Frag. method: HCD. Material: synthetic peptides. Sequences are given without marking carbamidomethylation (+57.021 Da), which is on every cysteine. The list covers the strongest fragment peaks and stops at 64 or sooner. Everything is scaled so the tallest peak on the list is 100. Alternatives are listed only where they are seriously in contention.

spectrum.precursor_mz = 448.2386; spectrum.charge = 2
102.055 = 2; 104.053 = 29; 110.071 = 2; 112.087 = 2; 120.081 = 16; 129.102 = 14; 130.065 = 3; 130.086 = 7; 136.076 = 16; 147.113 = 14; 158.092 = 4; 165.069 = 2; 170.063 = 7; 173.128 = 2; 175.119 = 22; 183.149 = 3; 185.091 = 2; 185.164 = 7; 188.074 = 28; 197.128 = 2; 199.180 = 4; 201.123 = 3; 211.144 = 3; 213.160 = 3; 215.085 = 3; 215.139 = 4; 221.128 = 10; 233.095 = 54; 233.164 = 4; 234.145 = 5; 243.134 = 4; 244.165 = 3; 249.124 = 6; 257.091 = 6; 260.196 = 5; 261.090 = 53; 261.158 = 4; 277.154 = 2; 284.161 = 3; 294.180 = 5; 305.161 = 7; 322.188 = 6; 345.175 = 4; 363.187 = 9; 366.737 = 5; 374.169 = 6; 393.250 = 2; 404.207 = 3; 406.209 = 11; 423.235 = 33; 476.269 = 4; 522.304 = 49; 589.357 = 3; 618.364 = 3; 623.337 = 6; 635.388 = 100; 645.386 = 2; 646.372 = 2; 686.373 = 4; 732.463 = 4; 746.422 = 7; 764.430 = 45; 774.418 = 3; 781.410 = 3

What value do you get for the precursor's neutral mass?
894.463 Da, obtained as 2 × (m/z − 1.00728).

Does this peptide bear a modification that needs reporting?
No, none.

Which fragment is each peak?
175.119 [y1 +R]; 322.188 [y2 +F]; 423.235 [y3 +T]; 522.304 [y4 +V]; 635.388 [y5 +L]; 764.430 [y6 +E]; 261.090 [b2 +ME]; 158.092 [y1-NH3]; 305.161 [y2-NH3]; 406.209 [y3-NH3]; 618.364 [y5-NH3]; 746.422 [y6-H2O]; 233.095 [a2]; 173.128 [VT-CO internal]; 185.164 [LV-CO internal]; 201.123 [VT internal]; 213.160 [LV internal]; 215.139 [EL-CO internal]; 221.128 [TF-CO internal]; 243.134 [EL internal]; 249.124 [TF internal]; 102.055 [imm. E]; 104.053 [imm. M]; 112.087 [imm. R-NH3]; 120.081 [imm. F]

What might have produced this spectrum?
MELVTFR (0.99)

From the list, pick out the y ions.
y1, y2, y3, y4, y5 and y6.